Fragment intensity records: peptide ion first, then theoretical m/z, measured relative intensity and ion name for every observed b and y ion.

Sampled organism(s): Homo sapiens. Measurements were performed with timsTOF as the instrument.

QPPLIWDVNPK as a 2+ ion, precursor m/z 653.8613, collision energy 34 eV
358.21/459 <y3>
457.28/184 <y4>
572.30/373 <y5>
735.42/223 <b6>
758.38/999 <y6>
850.45/279 <b7>
871.47/437 <y7>
984.55/377 <y8>
1081.60/236 <y9>

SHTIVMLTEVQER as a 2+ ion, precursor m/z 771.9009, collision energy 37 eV
225.10/593 <b2>
304.16/481 <y2>
326.15/503 <b3>
432.22/360 <y3>
439.23/718 <b4>
531.29/218 <y4>
538.30/774 <b5>
660.33/548 <y5>
669.34/631 <b6>
761.38/999 <y6>
782.42/368 <b7>
874.46/188 <y7>
883.47/360 <b8>
1005.50/413 <y8>
1012.51/210 <b9>
1104.57/289 <y9>
1111.58/267 <b10>
1217.66/282 <y10>
1239.64/203 <b11>
1318.70/203 <y11>

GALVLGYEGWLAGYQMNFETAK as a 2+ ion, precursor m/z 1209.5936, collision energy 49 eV
319.20/735 <y3>
341.22/920 <b4>
448.24/950 <y4>
454.30/911 <b5>
511.32/735 <b6>
674.39/264 <b7>
709.35/970 <y6>
803.43/999 <b8>
840.39/431 <y7>
860.45/764 <b9>
968.45/852 <y8>
1046.53/450 <b10>
1131.51/519 <y9>
1159.61/294 <b11>
1188.54/715 <y10>
1230.65/401 <b12>
1259.57/372 <y11>
1372.66/548 <y12>
1450.74/617 <b14>

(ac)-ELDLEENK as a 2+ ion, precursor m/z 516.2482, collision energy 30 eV
261.16/681 <y2>
285.14/781 <b2>
390.20/563 <y3>
513.26/400 <b4>
519.24/454 <y4>
642.30/436 <b5>
747.35/999 <y6>
771.34/427 <b6>

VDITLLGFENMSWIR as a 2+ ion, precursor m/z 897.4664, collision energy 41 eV
429.23/611 <b4>
542.32/597 <b5>
561.31/559 <y4>
655.40/350 <b6>
692.35/239 <y5>
712.42/924 <b7>
806.40/462 <y6>
935.44/470 <y7>
1139.53/410 <y9>
1252.61/999 <y10>
1320.65/432 <b12>
1365.70/574 <y11>
1466.75/515 <y12>

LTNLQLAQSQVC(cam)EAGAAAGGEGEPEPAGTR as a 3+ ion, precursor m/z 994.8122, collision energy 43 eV
442.27/418 <b4>
501.28/961 <y5>
570.32/991 <b5>
630.32/666 <y6>
683.41/550 <b6>
713.83/573 <y16++>
727.37/511 <y7>
754.45/774 <b7>
856.42/805 <y8>
882.50/945 <b8>
913.44/217 <y9>
969.54/225 <b9>
1042.48/279 <y10>
1097.59/287 <b10>
1099.50/627 <y11>
1150.51/999 <y24++>
1156.52/403 <y12>
1196.66/317 <b11>
1227.56/287 <y13>
1298.60/465 <y14>
1356.69/217 <b12>
1426.66/256 <y16>
1497.69/519 <y17>

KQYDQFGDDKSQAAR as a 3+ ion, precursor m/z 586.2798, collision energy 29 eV
388.21/999 <y7++>
445.25/713 <y4>
532.28/796 <y5>
547.76/191 <y10++>
611.79/185 <y11++>
660.38/592 <y6>
663.31/344 <b5>
750.84/566 <y13++>
814.87/382 <y14++>
947.45/299 <y9>
1097.45/337 <b9>
1222.58/216 <y11>

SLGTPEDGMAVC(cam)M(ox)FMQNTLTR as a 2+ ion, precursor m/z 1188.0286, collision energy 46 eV
359.19/960 <b4>
604.34/999 <y5>
700.31/557 <b7>
863.44/720 <y7>
1058.48/461 <b11>
1365.55/384 <b13>